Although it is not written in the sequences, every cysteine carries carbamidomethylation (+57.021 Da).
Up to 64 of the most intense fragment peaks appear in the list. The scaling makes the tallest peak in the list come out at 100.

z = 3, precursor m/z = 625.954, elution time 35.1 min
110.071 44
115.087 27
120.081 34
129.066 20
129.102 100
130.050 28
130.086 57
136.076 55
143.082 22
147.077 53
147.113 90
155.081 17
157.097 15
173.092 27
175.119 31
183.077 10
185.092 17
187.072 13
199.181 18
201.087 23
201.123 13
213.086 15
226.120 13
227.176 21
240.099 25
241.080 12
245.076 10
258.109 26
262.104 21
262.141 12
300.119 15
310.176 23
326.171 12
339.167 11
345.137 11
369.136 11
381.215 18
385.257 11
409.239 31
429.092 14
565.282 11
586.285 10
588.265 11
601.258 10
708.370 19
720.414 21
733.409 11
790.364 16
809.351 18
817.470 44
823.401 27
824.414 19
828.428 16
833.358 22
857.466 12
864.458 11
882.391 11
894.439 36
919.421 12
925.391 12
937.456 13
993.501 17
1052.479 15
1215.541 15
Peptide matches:
* IPSDTFYDKEDTTTDK	99%
Mods: none
Theoretical neutral mass: 1874.8422 Da
Intensity explained: 35%
Backbone bonds with an ion: 9 of 15
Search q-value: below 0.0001
Organism: Oryctolagus cuniculus
Order not fixed by the main ion series: S3-F6, E10-D11
Identified fragments: y1 = 147.11, y2 = 262.14, y5 = 565.28, y7 = 809.35, y8 = 937.46, y9 = 1052.48, y10 = 1215.54, y14²⁺ = 833.36, y15³⁺ = 588.27, y1-H2O = 129.10, y1-NH3 = 130.09, y3-H2O²⁺ = 173.09, y8-H2O = 919.42, int(PSD) = 300.12, Imm-F = 120.08, Imm-Y = 136.08

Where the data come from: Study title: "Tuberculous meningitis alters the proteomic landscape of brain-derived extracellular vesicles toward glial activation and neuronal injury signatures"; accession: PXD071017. Sample organism: Oryctolagus cuniculus. Sample details: material: brain-derived extracellular vesicles. Protein digestion was performed with trypsin. Source instrument: Orbitrap Exploris 240.